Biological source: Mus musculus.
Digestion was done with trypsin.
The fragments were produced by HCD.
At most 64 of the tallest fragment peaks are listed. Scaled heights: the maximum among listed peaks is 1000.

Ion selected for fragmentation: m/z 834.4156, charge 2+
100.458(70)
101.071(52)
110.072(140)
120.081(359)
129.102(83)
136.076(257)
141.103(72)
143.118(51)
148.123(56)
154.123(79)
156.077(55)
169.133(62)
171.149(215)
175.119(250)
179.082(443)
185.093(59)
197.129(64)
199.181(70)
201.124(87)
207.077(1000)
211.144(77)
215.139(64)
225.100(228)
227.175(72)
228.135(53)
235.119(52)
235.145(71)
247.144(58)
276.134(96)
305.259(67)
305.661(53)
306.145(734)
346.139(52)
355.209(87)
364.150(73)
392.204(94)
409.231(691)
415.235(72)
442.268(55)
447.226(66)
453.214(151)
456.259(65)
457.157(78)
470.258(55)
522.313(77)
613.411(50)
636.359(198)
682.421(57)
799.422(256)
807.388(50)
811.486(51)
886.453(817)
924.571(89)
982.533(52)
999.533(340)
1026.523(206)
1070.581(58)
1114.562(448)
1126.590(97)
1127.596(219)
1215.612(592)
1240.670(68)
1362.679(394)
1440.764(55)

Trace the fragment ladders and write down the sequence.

The precursor has m/z 834.4156 and charge 2+, which gives a neutral mass of 1666.817 Da.

y series, read from the C-terminus, starting from water plus a proton (19.018):
y1 175.119: +156.101 = R
y3 409.231: +234.112 = perhaps A + Y, or F + S, or H + P (order unknown)
y4 522.313: +113.082 = L/I
y5 636.359: +114.046 = N
y6 799.422: +163.063 = Y
y7 886.453: +87.031 = S
y8 999.533: +113.080 = L/I
y9 1114.562: +115.029 = D
y10 1215.612: +101.050 = T
y11 1362.679: +147.067 = F
From the last y ion up to MH+: 305.14 = residues left unassigned

b series, reading in from the N-terminus, initial value a proton (1.007):
b1 207.077: +206.070 = Y with the terminal +43.01
b2 306.145: +99.068 = V
b3 453.214: +147.069 = F

What the steps support is [+43.0058]-YVFTDLSYNL[234.112]R; they leave the rest open. Leu and Ile weigh the same, so both are written L.

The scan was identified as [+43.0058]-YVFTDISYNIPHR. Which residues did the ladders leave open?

234.112: PH, 234.112 by calculation
Whole peptide: calculated 1666.810 Da, measured 1666.817.

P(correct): 90%
Peak identities:
imm(H)	110.07
imm(F)	120.08
imm(Y)	136.08
y(1)	175.12
a(1)	179.08
internal IS	201.12
b(1)	207.08
internal IP	211.14
internal NI	228.14
internal PH	235.12
internal VF	247.14
b(2)	306.15
internal FTD-H2O	346.14
internal FTD	364.15
y(3)-NH3	392.20
y(3)	409.23
b(3)	453.21
y(4)	522.31
y(5)	636.36
y(6)	799.42
y(7)	886.45
y(8)	999.53
y(9)	1114.56
y(10)	1215.61
y(11)	1362.68